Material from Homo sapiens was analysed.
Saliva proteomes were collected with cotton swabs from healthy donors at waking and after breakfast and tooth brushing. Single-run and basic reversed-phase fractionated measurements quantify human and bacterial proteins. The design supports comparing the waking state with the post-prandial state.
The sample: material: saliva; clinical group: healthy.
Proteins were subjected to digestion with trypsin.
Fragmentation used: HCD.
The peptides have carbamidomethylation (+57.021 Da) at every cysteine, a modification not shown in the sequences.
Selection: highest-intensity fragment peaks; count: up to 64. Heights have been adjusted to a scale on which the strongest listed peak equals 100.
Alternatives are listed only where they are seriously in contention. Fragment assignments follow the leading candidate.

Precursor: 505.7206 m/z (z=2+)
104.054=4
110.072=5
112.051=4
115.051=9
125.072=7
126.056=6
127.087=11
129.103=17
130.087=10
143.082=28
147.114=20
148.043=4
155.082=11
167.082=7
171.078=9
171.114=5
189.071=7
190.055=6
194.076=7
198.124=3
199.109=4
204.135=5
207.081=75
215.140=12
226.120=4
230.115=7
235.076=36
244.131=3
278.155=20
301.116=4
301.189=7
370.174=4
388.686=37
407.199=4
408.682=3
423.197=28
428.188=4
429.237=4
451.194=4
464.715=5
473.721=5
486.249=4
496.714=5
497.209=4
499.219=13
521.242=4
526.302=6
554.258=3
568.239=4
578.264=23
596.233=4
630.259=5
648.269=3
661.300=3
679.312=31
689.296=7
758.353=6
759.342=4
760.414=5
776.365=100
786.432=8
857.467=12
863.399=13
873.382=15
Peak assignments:
y1 +K: 147.114
y2 +M: 278.155
y3 +E: 407.199
y4 +N: 521.242
y5 +G: 578.264
y6 +T: 679.312
y7 +P: 776.365
y7++: 388.686
y8 +S: 863.399
b2 +M[Oxidation]S: 235.076
y1-H2O: 129.103
y1-NH3: 130.087
y6-H2O: 661.300
y7-H2O: 758.353
y7-NH3: 759.342
y8-H2O++: 423.197
b2-CH4SO: 171.078
a2: 207.081
prec-CH4SO++: 473.721
prec-H2O++: 496.714
prec-NH3++: 497.209
internal-PT-CO: 171.114
internal-PT: 199.109
internal-GNE: 301.116
internal-PTGN: 370.174
internal-PTGNE: 499.219
internal-PTGNEM: 630.259
imm(M): 104.054
Best match: M[Oxidation]SPTGNEMK
Conf.: 0.99
Modifications: oxidation on M1
Elemental formula: C39H67N11O16S2
Monoisotopic mass: 1009.4209 Da
Bonds covered: 8 of 8
Species: Homo sapiens
Observed mass: 1009.427 Da
Stretches of unproven order: none